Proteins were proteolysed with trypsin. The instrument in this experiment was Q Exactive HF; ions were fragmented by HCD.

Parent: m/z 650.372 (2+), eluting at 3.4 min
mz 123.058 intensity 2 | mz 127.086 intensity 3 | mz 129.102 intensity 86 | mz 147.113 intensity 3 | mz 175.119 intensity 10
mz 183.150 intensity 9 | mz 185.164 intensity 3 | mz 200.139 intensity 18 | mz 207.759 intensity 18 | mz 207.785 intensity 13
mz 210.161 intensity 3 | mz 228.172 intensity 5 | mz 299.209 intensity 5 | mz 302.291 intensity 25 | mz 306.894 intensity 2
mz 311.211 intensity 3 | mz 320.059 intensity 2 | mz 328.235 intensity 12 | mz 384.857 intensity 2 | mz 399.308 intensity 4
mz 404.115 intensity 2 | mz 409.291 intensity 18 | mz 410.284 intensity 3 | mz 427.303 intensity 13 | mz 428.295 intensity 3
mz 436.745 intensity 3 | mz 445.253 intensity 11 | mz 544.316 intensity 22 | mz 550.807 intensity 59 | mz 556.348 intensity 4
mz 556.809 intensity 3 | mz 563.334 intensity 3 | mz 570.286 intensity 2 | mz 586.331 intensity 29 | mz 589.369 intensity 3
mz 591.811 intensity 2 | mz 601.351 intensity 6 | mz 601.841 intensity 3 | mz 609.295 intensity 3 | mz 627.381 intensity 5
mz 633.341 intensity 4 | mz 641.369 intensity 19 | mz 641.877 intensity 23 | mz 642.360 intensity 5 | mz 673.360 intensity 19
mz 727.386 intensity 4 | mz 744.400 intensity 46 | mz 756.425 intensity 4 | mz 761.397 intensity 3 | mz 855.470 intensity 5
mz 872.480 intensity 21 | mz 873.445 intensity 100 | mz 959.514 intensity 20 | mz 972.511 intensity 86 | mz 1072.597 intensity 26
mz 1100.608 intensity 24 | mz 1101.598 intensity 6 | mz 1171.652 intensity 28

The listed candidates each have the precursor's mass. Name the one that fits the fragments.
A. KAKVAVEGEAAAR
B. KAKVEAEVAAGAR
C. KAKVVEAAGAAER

The answer is B, KAKVEAEVAAGAR. Ion matches (b and y): 11 for A, 17 for B and 10 for C.

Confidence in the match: very strong
Peaks accounted for:
- y9, 873.445
- y10, 972.511
- y11 2+, 550.807
- y8, 744.400
- y12 2+, 586.331
- y12, 1171.652
- y11, 1100.608
- y6, 544.316
- prec-H2O 2+, 641.369
- y7, 673.360
- b4-H2O, 409.291
- b2, 200.139
- b4, 427.303
- b3, 328.235
- y5, 445.253
- y1, 175.119
- int(KV), 228.172
- int(AKV), 299.209
- b6, 627.381
- b5, 556.348
- b7, 756.425
- a4, 399.308
- b3-NH3, 311.211